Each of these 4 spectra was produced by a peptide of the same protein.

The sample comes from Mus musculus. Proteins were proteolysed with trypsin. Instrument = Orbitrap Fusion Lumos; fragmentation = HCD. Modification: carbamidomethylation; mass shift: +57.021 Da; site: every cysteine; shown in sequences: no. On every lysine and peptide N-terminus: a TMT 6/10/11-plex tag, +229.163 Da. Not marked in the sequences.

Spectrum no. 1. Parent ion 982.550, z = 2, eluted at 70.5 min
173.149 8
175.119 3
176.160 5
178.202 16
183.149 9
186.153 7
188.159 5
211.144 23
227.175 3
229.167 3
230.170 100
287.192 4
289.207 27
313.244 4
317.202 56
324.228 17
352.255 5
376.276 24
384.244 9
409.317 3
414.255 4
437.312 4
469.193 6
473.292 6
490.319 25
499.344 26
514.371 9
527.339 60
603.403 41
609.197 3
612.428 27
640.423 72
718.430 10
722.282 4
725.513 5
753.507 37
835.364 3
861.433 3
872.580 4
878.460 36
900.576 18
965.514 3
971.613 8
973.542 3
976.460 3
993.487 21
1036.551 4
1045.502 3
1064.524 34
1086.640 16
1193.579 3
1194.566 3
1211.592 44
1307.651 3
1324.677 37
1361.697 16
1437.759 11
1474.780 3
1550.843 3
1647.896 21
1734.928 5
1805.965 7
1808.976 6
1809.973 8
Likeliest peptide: SPLIIFADCDLNK (prob. 99%)
Assignments:
173.149 8 unknown
175.119 3 unknown
176.160 5 unknown
178.202 16 unknown
183.149 9 int PL-28
186.153 7 unknown
188.159 5 unknown
211.144 23 int PL
227.175 3 int LI
229.167 3 unknown
230.170 100 whole tag
287.192 4 unknown
289.207 27 a1
313.244 4 unknown
317.202 56 b1
324.228 17 int PLI
352.255 5 unknown
376.276 24 y1
384.244 9 unknown
409.317 3 unknown
414.255 4 b2
437.312 4 int PLII
469.193 6 unknown
473.292 6 y2-17
490.319 25 y2
499.344 26 a3
514.371 9 unknown
527.339 60 b3
603.403 41 y3
609.197 3 unknown
612.428 27 a4
640.423 72 b4
718.430 10 y4
722.282 4 unknown
725.513 5 a5
753.507 37 b5
835.364 3 unknown
861.433 3 y5-17
872.580 4 a6
878.460 36 y5
900.576 18 b6
965.514 3 unknown
971.613 8 b7
973.542 3 prec-18(2+)
976.460 3 y6-17
993.487 21 y6
1036.551 4 unknown
1045.502 3 unknown
1064.524 34 y7
1086.640 16 b8
1193.579 3 y8-18
1194.566 3 y8-17
1211.592 44 y8
1307.651 3 y9-17
1324.677 37 y9
1361.697 16 b10
1437.759 11 y10
1474.780 3 b11
1550.843 3 y11
1647.896 21 y12
1734.928 5 unknown
1805.965 7 unknown
1808.976 6 unknown
1809.973 8 unknown

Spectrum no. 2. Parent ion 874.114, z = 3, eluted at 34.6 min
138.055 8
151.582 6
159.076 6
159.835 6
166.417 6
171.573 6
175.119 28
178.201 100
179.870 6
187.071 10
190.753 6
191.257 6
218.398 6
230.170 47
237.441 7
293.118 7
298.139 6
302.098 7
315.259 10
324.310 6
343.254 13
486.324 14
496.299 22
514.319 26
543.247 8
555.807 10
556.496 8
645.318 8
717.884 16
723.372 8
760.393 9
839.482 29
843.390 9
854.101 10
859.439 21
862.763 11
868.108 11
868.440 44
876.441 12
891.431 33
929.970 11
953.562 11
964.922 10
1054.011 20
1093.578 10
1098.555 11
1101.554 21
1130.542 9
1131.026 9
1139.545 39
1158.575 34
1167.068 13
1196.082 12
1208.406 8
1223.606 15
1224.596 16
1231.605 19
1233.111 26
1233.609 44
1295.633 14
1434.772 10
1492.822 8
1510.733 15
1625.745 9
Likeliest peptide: IGNPLDRDTNHGPQNHEAHLR (prob. 99%)
Assignments:
138.055 8 unknown
151.582 6 unknown
159.076 6 unknown
159.835 6 unknown
166.417 6 unknown
171.573 6 unknown
175.119 28 y1
178.201 100 unknown
179.870 6 unknown
187.071 10 unknown
190.753 6 unknown
191.257 6 unknown
218.398 6 unknown
230.170 47 whole tag
237.441 7 unknown
293.118 7 unknown
298.139 6 unknown
302.098 7 unknown
315.259 10 a1
324.310 6 unknown
343.254 13 b1
486.324 14 a3
496.299 22 y4
514.319 26 b3
543.247 8 unknown
555.807 10 b8(2+)
556.496 8 unknown
645.318 8 unknown
717.884 16 unknown
723.372 8 b11-17(2+)
760.393 9 b12(2+)
839.482 29 b6
843.390 9 unknown
854.101 10 unknown
859.439 21 unknown
862.763 11 unknown
868.108 11 prec-18(3+)
868.440 44 prec-17(3+)
876.441 12 y7
891.431 33 y15(2+)
929.970 11 b15(2+)
953.562 11 unknown
964.922 10 unknown
1054.011 20 y18(2+)
1093.578 10 b8-17
1098.555 11 unknown
1101.554 21 y9
1130.542 9 y20-18(2+)
1131.026 9 y20-17(2+)
1139.545 39 y20(2+)
1158.575 34 y10
1167.068 13 b19(2+)
1196.082 12 unknown
1208.406 8 unknown
1223.606 15 b20(2+)
1224.596 16 unknown
1231.605 19 unknown
1233.111 26 unknown
1233.609 44 unknown
1295.633 14 y11
1434.772 10 unknown
1492.822 8 unknown
1510.733 15 y13
1625.745 9 y14

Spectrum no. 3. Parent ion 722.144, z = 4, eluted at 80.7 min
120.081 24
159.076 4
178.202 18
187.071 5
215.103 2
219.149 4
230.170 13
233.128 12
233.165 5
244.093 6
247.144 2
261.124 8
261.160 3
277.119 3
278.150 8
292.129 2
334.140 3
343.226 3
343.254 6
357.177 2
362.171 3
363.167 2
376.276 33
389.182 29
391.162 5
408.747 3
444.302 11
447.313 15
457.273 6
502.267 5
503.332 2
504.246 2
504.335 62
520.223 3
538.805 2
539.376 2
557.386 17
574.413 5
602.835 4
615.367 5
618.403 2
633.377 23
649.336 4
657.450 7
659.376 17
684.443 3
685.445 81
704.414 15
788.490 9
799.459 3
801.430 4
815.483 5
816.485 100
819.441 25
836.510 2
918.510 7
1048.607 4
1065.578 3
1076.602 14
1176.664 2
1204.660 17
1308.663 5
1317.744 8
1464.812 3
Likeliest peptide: LTLQMPYQLFIGGEFVDAEGAK (prob. 99%)
Assignments:
120.081 24 F immonium
159.076 4 int GE-28
178.202 18 unknown
187.071 5 int GE
215.103 2 int VD
219.149 4 int FV-28
230.170 13 whole tag
233.128 12 int PY-28
233.165 5 int LF-28
244.093 6 int GGE
247.144 2 int FV
261.124 8 int PY
261.160 3 int LF
277.119 3 int EF
278.150 8 unknown
292.129 2 int YQ
334.140 3 int GEF
343.226 3 unknown
343.254 6 b1
357.177 2 int IGGE
362.171 3 int FVD
363.167 2 unknown
376.276 33 y1
389.182 29 int PYQ
391.162 5 int GGEF
408.747 3 unknown
444.302 11 b2
447.313 15 y2
457.273 6 unknown
502.267 5 int PYQL
503.332 2 unknown
504.246 2 unknown
504.335 62 y3
520.223 3 int QMPY
538.805 2 unknown
539.376 2 b3-18
557.386 17 b3
574.413 5 unknown
602.835 4 unknown
615.367 5 y4-18
618.403 2 unknown
633.377 23 y4
649.336 4 int PYQLF
657.450 7 a4
659.376 17 unknown
684.443 3 unknown
685.445 81 b4
704.414 15 y5
788.490 9 a5
799.459 3 b5-17
801.430 4 y6-18
815.483 5 unknown
816.485 100 b5
819.441 25 y6
836.510 2 unknown
918.510 7 y7
1048.607 4 a7
1065.578 3 y8
1076.602 14 b7
1176.664 2 a8
1204.660 17 b8
1308.663 5 y11
1317.744 8 b9
1464.812 3 b10

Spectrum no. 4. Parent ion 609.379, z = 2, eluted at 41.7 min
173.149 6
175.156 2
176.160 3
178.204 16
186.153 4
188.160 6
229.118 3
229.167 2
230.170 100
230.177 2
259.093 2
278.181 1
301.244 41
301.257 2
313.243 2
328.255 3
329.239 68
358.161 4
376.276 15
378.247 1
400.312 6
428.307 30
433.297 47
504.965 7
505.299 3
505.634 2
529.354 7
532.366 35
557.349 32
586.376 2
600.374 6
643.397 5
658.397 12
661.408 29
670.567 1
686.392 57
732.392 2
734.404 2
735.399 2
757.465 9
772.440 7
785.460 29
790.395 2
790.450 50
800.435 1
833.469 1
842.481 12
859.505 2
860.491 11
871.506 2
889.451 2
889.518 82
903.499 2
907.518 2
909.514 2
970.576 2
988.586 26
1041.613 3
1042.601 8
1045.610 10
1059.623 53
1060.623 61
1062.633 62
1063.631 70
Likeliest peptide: VVEEVGK (prob. 99%)
Assignments:
173.149 6 unknown
175.156 2 unknown
176.160 3 unknown
178.204 16 unknown
186.153 4 unknown
188.160 6 unknown
229.118 3 int VE
229.167 2 unknown
230.170 100 whole tag
230.177 2 unknown
259.093 2 int EE
278.181 1 unknown
301.244 41 a1
301.257 2 unknown
313.243 2 unknown
328.255 3 unknown
329.239 68 b1
358.161 4 int VEE
376.276 15 y1
378.247 1 unknown
400.312 6 a2
428.307 30 b2
433.297 47 y2
504.965 7 unknown
505.299 3 unknown
505.634 2 unknown
529.354 7 a3
532.366 35 y3
557.349 32 b3
586.376 2 unknown
600.374 6 prec-18(2+)
643.397 5 y4-18
658.397 12 a4
661.408 29 y4
670.567 1 unknown
686.392 57 b4
732.392 2 unknown
734.404 2 unknown
735.399 2 unknown
757.465 9 a5
772.440 7 y5-18
785.460 29 b5
790.395 2 unknown
790.450 50 y5
800.435 1 unknown
833.469 1 unknown
842.481 12 b6
859.505 2 unknown
860.491 11 unknown
871.506 2 y6-18
889.451 2 unknown
889.518 82 y6
903.499 2 unknown
907.518 2 unknown
909.514 2 unknown
970.576 2 unknown
988.586 26 unknown
1041.613 3 unknown
1042.601 8 unknown
1045.610 10 unknown
1059.623 53 unknown
1060.623 61 unknown
1062.633 62 unknown
1063.631 70 unknown

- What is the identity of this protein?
  Cytosolic 10-formyltetrahydrofolate dehydrogenase (Aldh1l1, Q8R0Y6).

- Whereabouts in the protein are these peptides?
  LTLQMPYQLFIGGEFVDAEGAK (416-437), SPLIIFADCDLNK (678-690), VVEEVGK (727-733), IGNPLDRDTNHGPQNHEAHLR (736-756).

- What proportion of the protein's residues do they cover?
  The protein has 902 residues and they cover 63 of them (7%).